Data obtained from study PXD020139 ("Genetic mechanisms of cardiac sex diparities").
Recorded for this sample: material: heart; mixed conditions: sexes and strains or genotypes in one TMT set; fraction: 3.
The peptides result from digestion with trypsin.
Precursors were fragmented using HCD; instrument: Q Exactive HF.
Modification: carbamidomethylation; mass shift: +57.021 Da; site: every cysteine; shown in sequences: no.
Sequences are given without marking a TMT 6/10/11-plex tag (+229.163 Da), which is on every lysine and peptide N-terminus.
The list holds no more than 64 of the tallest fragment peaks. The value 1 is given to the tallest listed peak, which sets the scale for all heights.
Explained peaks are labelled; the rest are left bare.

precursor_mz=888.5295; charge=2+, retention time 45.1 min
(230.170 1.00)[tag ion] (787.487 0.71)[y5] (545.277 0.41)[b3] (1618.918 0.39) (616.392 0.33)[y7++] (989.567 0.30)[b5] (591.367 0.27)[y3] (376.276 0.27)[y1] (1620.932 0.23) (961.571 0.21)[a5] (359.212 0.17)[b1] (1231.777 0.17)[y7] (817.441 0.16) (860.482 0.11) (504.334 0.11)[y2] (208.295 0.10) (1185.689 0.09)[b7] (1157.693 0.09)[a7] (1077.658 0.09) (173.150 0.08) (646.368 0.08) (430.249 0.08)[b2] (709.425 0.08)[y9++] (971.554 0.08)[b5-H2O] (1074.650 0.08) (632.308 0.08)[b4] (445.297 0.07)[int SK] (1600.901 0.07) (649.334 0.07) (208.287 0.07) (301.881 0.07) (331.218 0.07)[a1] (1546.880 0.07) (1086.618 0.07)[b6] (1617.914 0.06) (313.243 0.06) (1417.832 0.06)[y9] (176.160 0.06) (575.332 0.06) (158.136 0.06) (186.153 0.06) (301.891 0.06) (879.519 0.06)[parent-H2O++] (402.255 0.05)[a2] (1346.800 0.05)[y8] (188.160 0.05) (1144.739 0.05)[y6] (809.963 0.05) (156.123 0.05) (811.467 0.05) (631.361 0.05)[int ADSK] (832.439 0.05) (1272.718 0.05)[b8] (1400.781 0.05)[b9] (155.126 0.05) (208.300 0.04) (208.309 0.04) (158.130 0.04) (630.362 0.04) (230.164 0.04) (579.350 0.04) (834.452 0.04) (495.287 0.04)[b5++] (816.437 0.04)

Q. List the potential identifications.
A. EADSKPVSQK [99%]